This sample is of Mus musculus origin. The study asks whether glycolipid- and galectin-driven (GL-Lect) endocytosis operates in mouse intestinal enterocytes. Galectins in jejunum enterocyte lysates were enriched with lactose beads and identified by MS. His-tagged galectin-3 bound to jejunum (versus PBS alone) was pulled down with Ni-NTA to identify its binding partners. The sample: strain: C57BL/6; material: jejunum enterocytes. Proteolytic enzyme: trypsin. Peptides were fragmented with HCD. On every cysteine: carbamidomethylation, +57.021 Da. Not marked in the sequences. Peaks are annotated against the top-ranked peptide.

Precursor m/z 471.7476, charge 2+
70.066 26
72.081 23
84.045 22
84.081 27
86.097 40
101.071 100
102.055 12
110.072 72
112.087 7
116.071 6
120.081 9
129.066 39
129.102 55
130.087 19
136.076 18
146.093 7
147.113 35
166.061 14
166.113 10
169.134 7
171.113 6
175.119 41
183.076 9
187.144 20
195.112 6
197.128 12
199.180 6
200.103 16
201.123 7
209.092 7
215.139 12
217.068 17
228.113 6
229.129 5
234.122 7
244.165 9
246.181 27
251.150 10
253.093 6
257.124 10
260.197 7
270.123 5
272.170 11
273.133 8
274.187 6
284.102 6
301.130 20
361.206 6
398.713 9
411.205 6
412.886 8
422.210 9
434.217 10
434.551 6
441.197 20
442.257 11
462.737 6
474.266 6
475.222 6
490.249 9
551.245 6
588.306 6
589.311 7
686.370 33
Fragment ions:
- 147.113: y1
- 246.181: y2
- 361.206: y3
- 490.249: y4
- 589.311: y5
- 686.370: y6
- 129.066: b2
- 257.124: b3
- 129.102: y1-H2O
- 130.087: y1-NH3
- 398.713: y7-H2O²⁺
- 101.071: a2
- 229.129: a3
- 462.737: precursor-H2O²⁺
- 441.197: PVED internal
- 70.066: Imm-P
- 72.081: Imm-V
- 84.045: Imm-E-H2O
- 84.081: Imm-K-NH3
- 102.055: Imm-E
Best hit: GAQPVEDVK - confident
Formula: C40H67N11O15
Calculated monoisotopic mass: 941.4818 Da
Error: -1.2 ppm
Bonds covered: 7 of 8
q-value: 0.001
Neutral mass: 941.481 Da
Stretches of unproven order: G1-A2